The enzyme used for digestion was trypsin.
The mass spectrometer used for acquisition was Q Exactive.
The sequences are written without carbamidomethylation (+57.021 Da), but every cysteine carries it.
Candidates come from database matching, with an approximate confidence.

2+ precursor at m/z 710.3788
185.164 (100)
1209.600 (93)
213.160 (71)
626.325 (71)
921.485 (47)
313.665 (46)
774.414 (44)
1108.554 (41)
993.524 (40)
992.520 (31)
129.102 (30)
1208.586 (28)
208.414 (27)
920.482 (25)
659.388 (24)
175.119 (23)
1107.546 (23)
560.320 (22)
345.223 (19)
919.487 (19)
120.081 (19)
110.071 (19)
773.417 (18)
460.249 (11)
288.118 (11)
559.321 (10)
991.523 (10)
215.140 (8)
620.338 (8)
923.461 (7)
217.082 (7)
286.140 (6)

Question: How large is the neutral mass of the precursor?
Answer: Applying (m/z − 1.00728) × 2 yields 1418.743 Da.

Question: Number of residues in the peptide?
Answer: Residues: 13.

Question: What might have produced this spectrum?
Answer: VLTDAFDVVDVAR
Confidence in the match: firm
Other possibilities: none close

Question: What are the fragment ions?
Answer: y1 at 175.119 | y3 at 345.223 | y4 at 460.249 | y5 at 559.321 | y7 at 773.417 | y8 at 920.482 | y9 at 991.523 | b2 at 213.160 | a2 at 185.164 | int. DVA at 286.140 | int. TDA at 288.118 | imm. F at 120.081

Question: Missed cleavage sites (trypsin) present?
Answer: None.